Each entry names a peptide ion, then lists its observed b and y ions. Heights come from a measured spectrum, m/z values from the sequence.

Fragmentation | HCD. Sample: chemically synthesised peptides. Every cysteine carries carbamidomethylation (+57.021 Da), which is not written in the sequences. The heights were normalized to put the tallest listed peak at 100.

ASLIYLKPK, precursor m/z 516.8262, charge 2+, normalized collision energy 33
147.113;53 (y1)
159.076;28 (b2)
244.166;44 (y2)
272.160;34 (b3)
324.708;5 (y5²⁺)
372.261;22 (y3)
381.250;10 (y6²⁺)
385.245;11 (b4)
437.792;17 (y7²⁺)
481.308;19 (y8²⁺)
485.345;21 (y4)
548.308;8 (b5)
648.408;100 (y5)
761.492;57 (y6)
874.576;11 (y7)

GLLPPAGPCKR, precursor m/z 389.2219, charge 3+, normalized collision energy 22
171.113;9 (b2)
175.119;1 (y1)
284.197;3 (b3)
309.163;1 (y5²⁺)
344.682;1 (y6²⁺)
393.208;18 (y7²⁺)
441.734;100 (y8²⁺)
498.276;20 (y9²⁺)
554.818;1 (y10²⁺)
560.297;1 (y4)
617.319;1 (y5)
688.356;2 (y6)
785.409;9 (y7)
882.461;1 (y8)

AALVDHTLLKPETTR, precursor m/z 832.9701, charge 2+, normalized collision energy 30
143.081;5 (b2)
175.119;14 (y1)
256.166;51 (b3)
276.167;3 (y2)
355.234;7 (b4)
377.214;14 (y3)
470.261;8 (b5)
479.290;1 (y8²⁺)
506.257;2 (y4)
529.814;5 (y9²⁺)
598.343;76 (y10²⁺)
603.310;100 (y5)
607.320;26 (b6)
655.857;38 (y11²⁺)
705.391;31 (y12²⁺)
708.367;30 (b7)
731.405;52 (y6)
761.933;24 (y13²⁺)
797.452;8 (y14²⁺)
821.452;22 (b8)
844.489;52 (y7)
934.536;25 (b9)
957.573;51 (y8)
1058.620;54 (y9)
1062.631;13 (b10)
1195.679;25 (y10)
1288.726;2 (b12)
1310.706;36 (y11)
1409.775;8 (y12)
1490.821;1 (b14)
1522.859;1 (y13)

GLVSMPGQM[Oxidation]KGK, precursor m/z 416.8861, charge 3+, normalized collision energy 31
147.113;6 (y1)
171.113;24 (b2)
204.134;5 (y2)
240.136;1 (y4²⁺)
270.181;3 (b3)
332.229;3 (y3)
332.676;2 (y6²⁺)
357.213;1 (b4)
381.202;100 (y7²⁺)
446.723;11 (y8²⁺)
479.265;3 (y4)
490.239;8 (y9²⁺)
539.773;6 (y10²⁺)
596.315;1 (y11²⁺)
607.323;3 (y5)
664.345;11 (y6)
761.397;53 (y7)
892.438;3 (y8)
979.470;2 (y9)

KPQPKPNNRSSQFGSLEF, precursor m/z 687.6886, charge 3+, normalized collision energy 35
166.086;100 (y1)
226.155;35 (b2)
295.129;6 (y2)
354.214;40 (b3)
408.213;1 (y3)
451.266;3 (b4)
530.804;2 (b9²⁺)
574.320;5 (b10²⁺)
579.361;6 (b5)
617.836;7 (b11²⁺)
681.865;25 (b12²⁺)
755.400;11 (b13²⁺)
783.910;34 (b14²⁺)
790.457;1 (b7)
827.426;81 (b15²⁺)
883.968;30 (b16²⁺)
948.490;21 (b17²⁺)

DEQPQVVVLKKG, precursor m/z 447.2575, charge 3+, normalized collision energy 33
204.134;84 (y2)
223.160;2 (y4²⁺)
245.077;73 (b2)
272.694;9 (y5²⁺)
322.229;11 (y6²⁺)
332.229;40 (y3)
371.763;3 (y7²⁺)
373.135;26 (b3)
435.792;7 (y8²⁺)
445.313;32 (y4)
470.188;3 (b4)
484.319;100 (y9²⁺)
544.382;40 (y5)
598.247;5 (b5)
643.450;29 (y6)
697.315;5 (b6)
742.519;20 (y7)
796.384;1 (b7)
870.577;7 (y8)
967.630;1 (y9)

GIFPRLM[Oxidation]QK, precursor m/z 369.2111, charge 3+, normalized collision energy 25
147.113;7 (y1)
171.113;8 (b2)
275.171;1 (y2)
318.181;1 (b3)
346.200;1 (y5²⁺)
394.726;39 (y6²⁺)
415.234;4 (b4)
422.207;1 (y3)
468.260;100 (y7²⁺)
524.802;1 (y8²⁺)
535.291;1 (y4)
691.392;1 (y5)
788.445;2 (y6)

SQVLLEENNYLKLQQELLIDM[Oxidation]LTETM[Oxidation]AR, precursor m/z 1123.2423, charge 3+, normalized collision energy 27
175.119;12 (y1)
216.098;89 (b2)
246.156;15 (y2)
315.166;100 (b3)
393.191;16 (y3)
428.250;55 (b4)
492.728;2 (y8²⁺)
494.239;55 (y4)
541.334;31 (b5)
550.242;2 (y9²⁺)
606.784;6 (y10²⁺)
623.282;34 (y5)
663.326;6 (y11²⁺)
670.377;20 (b6)
716.378;3 (b12²⁺)
719.868;3 (y12²⁺)
724.329;57 (y6)
772.920;3 (b13²⁺)
799.420;11 (b7)
836.949;6 (b14²⁺)
837.413;30 (y7)
848.418;5 (y14²⁺)
900.978;10 (b15²⁺)
912.448;3 (y15²⁺)
913.463;6 (b8)
965.499;29 (b16²⁺)
984.449;25 (y8)
1022.042;19 (b17²⁺)
1027.505;6 (b9)
1033.037;9 (y17²⁺)
1078.583;10 (b18²⁺)
1089.579;4 (y18²⁺)
1099.476;79 (y9)
1135.126;2 (b19²⁺)
1171.111;2 (y19²⁺)
1190.569;13 (b10)
1212.560;58 (y10)
1228.132;3 (y20²⁺)
1285.154;4 (y21²⁺)
1303.653;15 (b11)
1325.644;31 (y11)
1349.675;6 (y22²⁺)
1414.196;6 (y23²⁺)
1431.748;4 (b12)
1470.738;5 (y24²⁺)
1544.832;10 (b13)
1567.771;5 (y13)
1672.891;7 (b14)
1695.829;4 (y14)